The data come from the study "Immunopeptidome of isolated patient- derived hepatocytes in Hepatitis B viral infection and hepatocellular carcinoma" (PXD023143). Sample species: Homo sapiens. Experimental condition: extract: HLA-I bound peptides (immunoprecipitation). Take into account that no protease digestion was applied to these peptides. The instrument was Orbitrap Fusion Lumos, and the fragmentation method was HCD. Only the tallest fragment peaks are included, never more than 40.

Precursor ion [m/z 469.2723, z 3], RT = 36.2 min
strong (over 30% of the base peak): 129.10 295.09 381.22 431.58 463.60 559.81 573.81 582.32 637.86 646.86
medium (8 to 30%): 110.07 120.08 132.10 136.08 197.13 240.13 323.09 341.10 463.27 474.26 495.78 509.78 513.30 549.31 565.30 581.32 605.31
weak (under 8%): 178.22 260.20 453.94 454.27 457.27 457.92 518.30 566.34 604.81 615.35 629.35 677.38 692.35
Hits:
- [-17.0265]-QLRPAQNRAQKL [0.99]
PTMs: cyclisation to pyroglutamate on the N-terminus | Chemical formula: C60H104N22O17 | Monoisotopic mass: 1404.7950 Da | Cleavages seen: 7 of 11 | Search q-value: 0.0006 | Source protein: Pyruvate carboxylase, mitochondrial (PC, P11498) | Protein's organism: Homo sapiens | Order not shown by the fragments: Q1-R3, P4-A5, N7-R8
What each peak is: y1 (132.10), y2 (260.20), y9²⁺ (513.30), b3 (381.22), b5 (549.31), b6 (677.38), b8²⁺ (474.26), b9²⁺ (509.78), b10²⁺ (573.81), b11²⁺ (637.86), b10-NH3²⁺ (565.30), b11-NH3²⁺ (629.35), a2 (197.13), p-H2O³⁺ (463.27), p-NH3³⁺ (463.60)